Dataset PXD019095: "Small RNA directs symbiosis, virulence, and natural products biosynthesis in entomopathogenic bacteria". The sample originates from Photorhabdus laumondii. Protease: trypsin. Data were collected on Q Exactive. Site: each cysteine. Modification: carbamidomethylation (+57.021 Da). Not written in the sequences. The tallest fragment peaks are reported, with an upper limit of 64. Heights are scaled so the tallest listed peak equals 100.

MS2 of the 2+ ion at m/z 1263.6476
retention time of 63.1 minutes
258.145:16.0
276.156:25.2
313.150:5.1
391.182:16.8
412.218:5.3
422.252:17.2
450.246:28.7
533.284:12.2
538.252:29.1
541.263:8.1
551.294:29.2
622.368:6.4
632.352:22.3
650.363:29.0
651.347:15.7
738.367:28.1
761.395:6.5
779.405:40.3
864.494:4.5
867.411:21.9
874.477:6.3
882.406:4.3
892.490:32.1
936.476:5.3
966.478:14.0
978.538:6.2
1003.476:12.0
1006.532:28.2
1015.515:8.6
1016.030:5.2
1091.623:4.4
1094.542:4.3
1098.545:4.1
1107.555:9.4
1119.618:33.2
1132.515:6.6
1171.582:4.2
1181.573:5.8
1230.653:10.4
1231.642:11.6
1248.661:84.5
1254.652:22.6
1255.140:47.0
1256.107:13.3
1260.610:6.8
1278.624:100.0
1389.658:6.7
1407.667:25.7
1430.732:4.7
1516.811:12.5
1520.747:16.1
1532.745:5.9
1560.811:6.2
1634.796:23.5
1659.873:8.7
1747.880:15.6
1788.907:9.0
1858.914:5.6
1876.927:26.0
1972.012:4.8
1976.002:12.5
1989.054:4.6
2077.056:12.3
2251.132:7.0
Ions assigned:
  276.156 y2
  391.182 y3
  538.252 y4
  738.367 y6
  867.411 y7
  966.478 y8
  1094.542 y9
  1181.573 y10
  1278.624 y11
  1407.667 y12
  1520.747 y13
  1634.796 y14
  1747.880 y15
  1876.927 y16
  1976.002 y17
  2077.056 y18
  1107.555 y19(2+)
  1171.582 y21(2+)
  450.246 b5
  551.294 b6
  650.363 b7
  779.405 b8
  892.490 b9
  1006.532 b10
  1119.618 b11
  1248.661 b12
  1560.811 b15
  1659.873 b16
  1788.907 b17
  2251.132 b21
  258.145 y2-H2O
  1260.610 y11-H2O
  1389.658 y12-H2O
  1098.545 y19-H2O(2+)
  533.284 b6-H2O
  632.352 b7-H2O
  761.395 b8-H2O
  874.477 b9-H2O
  1230.653 b12-H2O
  1231.642 b12-NH3
  1858.914 b18-NH3
  1972.012 b19-NH3
  422.252 a5
  622.368 a7
  864.494 a9
  978.538 a10
  1091.623 a11
  1255.140 precursor-NH3(2+)
  313.150 internal PSQ
  412.218 internal PSQV
  541.263 internal PSQVE
Match: LAGAHTVELNLEPSQVESLFDEK
Reliability: secure, 99%
Formula: C111H176N28O39; Precursor mass error: +6.2 ppm; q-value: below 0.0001; Source protein: NAD-dependent protein deacylase (cobB, A0A6L9JME7); Protein positions: 232-254; Species: Photorhabdus laumondii; Observed mass: 2525.281 Da